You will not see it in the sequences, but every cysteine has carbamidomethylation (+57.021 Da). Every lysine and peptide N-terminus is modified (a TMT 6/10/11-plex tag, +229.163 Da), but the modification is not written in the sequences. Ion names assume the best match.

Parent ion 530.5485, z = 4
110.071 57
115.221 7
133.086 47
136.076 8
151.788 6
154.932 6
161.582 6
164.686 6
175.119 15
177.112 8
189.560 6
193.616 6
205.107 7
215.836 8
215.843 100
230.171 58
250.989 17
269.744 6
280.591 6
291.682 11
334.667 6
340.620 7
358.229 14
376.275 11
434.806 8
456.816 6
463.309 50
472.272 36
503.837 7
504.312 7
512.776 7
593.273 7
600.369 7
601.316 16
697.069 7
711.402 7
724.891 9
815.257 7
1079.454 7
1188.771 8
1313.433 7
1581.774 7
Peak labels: H immonium 110.071; whole tag 230.171; y3-H2O++ 291.682; b1 358.229; y1 376.275; y2 463.309; b2 472.272; y3 600.369; b3 601.316; b9++ 724.891
Rank 1: QNETSTSKNAHSK
Est. probability: 0.99
Elemental formula: C80[13C]12H154N23[15N]3O30
Intensity explained: 42%
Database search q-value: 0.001
Taxon: Homo sapiens
Neutral mass: 2118.165 Da
Order not shown by the fragments: T4-N9

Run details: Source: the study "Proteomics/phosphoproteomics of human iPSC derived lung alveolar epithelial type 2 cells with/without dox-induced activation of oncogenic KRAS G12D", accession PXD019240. Species: Homo sapiens. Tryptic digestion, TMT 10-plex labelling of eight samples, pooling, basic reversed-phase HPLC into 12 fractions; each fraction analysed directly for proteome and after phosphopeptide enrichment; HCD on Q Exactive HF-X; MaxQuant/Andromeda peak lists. Sample conditions: strain: iPSC line with NKX2-1 GFP and SFTPC tdTomato reporters; material: iPSC-derived alveolar epithelial type 2 cells; genotype: doxycycline-inducible KRAS G12D in AAVS1; extract: whole proteome; tmt mix: doxycycline vs vehicle. The proteins were cleaved with trypsin. Instrument of acquisition: Q Exactive HF-X. Note that fragments of known charge are reported as if singly charged.